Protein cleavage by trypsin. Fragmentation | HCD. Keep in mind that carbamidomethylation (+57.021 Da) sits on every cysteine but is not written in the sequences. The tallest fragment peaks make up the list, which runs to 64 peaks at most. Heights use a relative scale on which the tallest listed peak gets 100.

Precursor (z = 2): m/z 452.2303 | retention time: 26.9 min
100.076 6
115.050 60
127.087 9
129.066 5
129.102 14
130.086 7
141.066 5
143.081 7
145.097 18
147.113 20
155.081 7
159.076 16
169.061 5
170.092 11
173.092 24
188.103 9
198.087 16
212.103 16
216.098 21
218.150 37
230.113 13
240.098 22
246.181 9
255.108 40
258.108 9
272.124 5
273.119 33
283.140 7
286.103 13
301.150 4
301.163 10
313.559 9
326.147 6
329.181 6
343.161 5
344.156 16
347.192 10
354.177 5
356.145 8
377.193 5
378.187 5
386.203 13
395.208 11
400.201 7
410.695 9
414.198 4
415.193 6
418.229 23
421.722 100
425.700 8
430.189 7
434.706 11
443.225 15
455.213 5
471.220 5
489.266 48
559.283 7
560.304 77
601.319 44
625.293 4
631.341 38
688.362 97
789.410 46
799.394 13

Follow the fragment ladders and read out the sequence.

The precursor is at m/z 452.2303, its charge is 2+, and its neutral mass is 902.446 Da.

The y series is read from the C-terminus and starts from water plus a proton (19.018):
y1 147.113: +128.095 = K
y2 218.150: +71.037 = A
y3 347.192: +129.042 = E
y4 418.229: +71.037 = A
y5 489.266: +71.037 = A
y6 560.304: +71.038 = A
y7 631.341: +71.037 = A
y8 688.362: +57.021 = G
y9 789.410: +101.048 = T
MH+ exceeds the last y ion by 114.04, corresponding to tentatively N, or G + G

b series, read from the N-terminus, beginning at a proton (1.007):
b 115.050: +114.043 = tentatively N, or G + G
b 216.098: +101.048 = T
b 273.119: +57.021 = G
b 344.156: +71.037 = A
b 415.193: +71.037 = A

Together the steps give [114.043 Da]TGAAAAEAK, with each open stretch written as its mass.

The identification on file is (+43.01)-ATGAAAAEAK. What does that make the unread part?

114.043: (+43.01)-A, 114.043 by calculation
The whole peptide comes to 902.446 Da, against 902.446 measured.

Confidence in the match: very high
Interpreted peaks: 115.050: b1+ | 129.066: GA internal | 129.102: y1-H2O+ | 130.086: y1-NH3+ | 141.066: TG-H2O internal | 143.081: AA internal | 147.113: y1+ | 159.076: TG internal | 188.103: a2+ | 198.087: b2-H2O+ | 212.103: TGA-H2O internal | 216.098: b2+ | 218.150: y2+ | 230.113: TGA internal | 255.108: b3-H2O+ | 272.124: AAE internal | 273.119: b3+ | 301.150: TGAA internal | 326.147: b4-H2O+ | 329.181: y3-H2O+ | 343.161: AAAE internal | 344.156: b4+ | 347.192: y3+ | 386.203: y9-H2O++ | 395.208: y9++ | 415.193: b5+ | 418.229: y4+ | 443.225: parent-H2O++ | 489.266: y5+ | 560.304: y6+ | 631.341: y7+ | 688.362: y8+ | 789.410: y9+